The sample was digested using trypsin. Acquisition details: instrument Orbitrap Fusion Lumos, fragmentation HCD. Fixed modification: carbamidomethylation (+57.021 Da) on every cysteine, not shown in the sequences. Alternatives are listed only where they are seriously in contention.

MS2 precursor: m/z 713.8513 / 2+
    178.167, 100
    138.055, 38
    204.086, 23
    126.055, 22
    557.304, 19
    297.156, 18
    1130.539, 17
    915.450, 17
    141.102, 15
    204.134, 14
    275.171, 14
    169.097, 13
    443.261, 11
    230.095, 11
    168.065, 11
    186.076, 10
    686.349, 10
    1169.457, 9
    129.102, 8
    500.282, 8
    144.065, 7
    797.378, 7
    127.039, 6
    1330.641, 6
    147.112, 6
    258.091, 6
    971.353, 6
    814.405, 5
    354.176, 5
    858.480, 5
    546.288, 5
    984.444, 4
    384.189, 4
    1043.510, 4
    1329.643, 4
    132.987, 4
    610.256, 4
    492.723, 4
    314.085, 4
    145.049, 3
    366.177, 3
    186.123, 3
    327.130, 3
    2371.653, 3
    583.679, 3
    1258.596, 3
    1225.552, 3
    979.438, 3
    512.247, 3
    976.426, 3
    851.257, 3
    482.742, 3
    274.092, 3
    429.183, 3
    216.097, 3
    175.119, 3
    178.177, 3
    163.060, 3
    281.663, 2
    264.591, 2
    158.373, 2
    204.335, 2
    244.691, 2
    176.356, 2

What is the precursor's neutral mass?
(m/z − 1.00728) × 2 = 1425.688 Da.

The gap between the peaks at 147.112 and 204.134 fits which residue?
Observed 57.022, residue mass 57.021, matched to glycine (G).

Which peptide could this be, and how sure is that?
PAQSQTQEGGPAAGK (0.99)

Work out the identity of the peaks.
y7 = 557.30, b3 = 297.16, y12 = 1130.54, y10 = 915.45, a2 = 141.10, y2 = 204.13, y3 = 275.17, b2 = 169.10, y5 = 443.26, y8 = 686.35, y1-H2O = 129.10, y6 = 500.28, y9-NH3 = 797.38, y14 iso1 = 1330.64, y1 = 147.11, y9 = 814.41, b10 = 984.44, b4 = 384.19, y11 = 1043.51, y14 = 1329.64, b4-H2O = 366.18, y2-H2O = 186.12, y13 = 1258.60, b5 = 512.25